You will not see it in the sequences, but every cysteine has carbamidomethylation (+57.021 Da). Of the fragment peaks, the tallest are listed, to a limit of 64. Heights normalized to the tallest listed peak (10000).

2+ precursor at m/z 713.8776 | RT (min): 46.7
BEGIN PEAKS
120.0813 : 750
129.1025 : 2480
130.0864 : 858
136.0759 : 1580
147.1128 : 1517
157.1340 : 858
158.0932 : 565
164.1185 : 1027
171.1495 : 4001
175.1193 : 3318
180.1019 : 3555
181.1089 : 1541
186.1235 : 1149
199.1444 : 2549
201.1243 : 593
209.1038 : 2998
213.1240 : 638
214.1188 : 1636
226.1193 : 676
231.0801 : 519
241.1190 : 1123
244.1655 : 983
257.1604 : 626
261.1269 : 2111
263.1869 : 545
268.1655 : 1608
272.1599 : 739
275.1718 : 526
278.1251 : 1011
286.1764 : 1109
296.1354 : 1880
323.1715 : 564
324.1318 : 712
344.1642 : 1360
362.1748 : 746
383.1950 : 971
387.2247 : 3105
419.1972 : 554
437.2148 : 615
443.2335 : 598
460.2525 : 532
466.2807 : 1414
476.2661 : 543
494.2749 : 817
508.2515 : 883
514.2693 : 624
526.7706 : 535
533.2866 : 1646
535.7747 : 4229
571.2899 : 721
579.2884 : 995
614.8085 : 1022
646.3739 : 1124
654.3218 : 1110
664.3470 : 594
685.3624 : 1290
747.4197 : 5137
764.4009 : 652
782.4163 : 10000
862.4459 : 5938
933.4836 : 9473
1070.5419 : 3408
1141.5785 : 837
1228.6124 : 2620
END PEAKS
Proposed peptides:
* VVSAHADTLGAMVR: 99%
Mods: none | Mass error: +0.6 ppm | Explained intensity: 57% | Backbone bonds with an ion: 11 of 13 | Source protein: Uncharacterized protein (TDE_0017, Q73RR8) | Protein positions: 63-76 | Neutral mass: 1425.741 Da | Stretches of unproven order: A11-V13
Interpreted peaks: 158.0932 [y1-NH3]; 171.1495 [a2]; 175.1193 [y1]; 181.1089 [internal AH-CO]; 199.1444 [b2]; 209.1038 [internal AH]; 257.1604 [y2-NH3]; 268.1655 [b3-H2O]; 272.1599 [internal TLG]; 278.1251 [internal SAH-H2O]; 286.1764 [b3]; 296.1354 [internal SAH]; 324.1318 [internal HAD]; 466.2807 [a5]; 476.2661 [y4]; 494.2749 [b5]; 526.7706 [y10-H2O++]; 533.2866 [y5]; 535.7747 [y10++]; 571.2899 [y11++]; 614.8085 [y12++]; 646.3739 [y6]; 664.3470 [y13++]; 747.4197 [y7]; 862.4459 [y8]; 933.4836 [y9]; 1070.5419 [y10]; 1141.5785 [y11]; 1228.6124 [y12]
Apparently also in the isolation window: LM(+15.99)TVAIPPQNAAGK/2 at m/z 713.89, with 147.1128 [y1]; 261.1269 [b2]; 275.1718 [y3]; 362.1748 [b3]; 460.2525 [y5]; 685.3624 [y7]; 782.4163 [y8]

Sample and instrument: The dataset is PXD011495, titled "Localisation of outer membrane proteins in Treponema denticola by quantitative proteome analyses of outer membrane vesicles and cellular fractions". The sample was obtained from Treponema denticola ATCC 35405. Sample conditions: strain: ATCC 35405. The sample was digested using trypsin. The instrument was Q Exactive, and the fragmentation method was HCD.